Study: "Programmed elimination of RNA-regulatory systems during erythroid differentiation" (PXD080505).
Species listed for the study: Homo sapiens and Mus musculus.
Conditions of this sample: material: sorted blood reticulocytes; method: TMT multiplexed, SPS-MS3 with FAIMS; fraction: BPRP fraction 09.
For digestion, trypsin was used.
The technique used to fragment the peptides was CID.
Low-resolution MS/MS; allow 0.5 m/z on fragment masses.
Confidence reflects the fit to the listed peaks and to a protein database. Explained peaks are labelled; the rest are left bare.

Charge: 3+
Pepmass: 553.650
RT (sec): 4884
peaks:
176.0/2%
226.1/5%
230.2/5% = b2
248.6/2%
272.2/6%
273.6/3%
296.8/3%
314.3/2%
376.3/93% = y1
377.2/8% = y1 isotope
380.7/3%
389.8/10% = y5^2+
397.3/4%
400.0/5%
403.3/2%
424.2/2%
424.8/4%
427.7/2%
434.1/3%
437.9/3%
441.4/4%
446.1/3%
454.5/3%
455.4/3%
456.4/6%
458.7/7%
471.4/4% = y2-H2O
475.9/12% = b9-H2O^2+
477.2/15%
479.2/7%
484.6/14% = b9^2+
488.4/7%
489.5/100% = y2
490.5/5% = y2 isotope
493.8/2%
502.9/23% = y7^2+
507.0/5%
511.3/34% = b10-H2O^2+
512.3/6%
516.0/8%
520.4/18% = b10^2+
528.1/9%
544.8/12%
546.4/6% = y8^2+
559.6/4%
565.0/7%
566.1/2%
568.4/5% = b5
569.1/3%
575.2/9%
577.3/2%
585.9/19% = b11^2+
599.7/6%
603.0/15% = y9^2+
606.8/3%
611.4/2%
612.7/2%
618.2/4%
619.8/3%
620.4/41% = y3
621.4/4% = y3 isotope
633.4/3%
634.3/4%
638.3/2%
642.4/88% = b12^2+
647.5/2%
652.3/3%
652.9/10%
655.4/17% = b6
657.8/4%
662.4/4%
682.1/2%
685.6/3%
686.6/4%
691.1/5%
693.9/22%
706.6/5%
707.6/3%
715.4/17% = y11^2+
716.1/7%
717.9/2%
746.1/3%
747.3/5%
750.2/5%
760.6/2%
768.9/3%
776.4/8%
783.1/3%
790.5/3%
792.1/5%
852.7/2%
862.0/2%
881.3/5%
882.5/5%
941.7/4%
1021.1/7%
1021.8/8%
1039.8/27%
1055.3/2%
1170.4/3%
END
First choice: NDPQLSLISAMIK(tmt) (0.99)
Mods: a TMT 6/10/11-plex tag on K13; Molecular formula: C70[13C]4H128N17[15N]O22S; Neutral mass: 1657.928 Da; Residues the ladder does not order: N1-D2, P3-Q4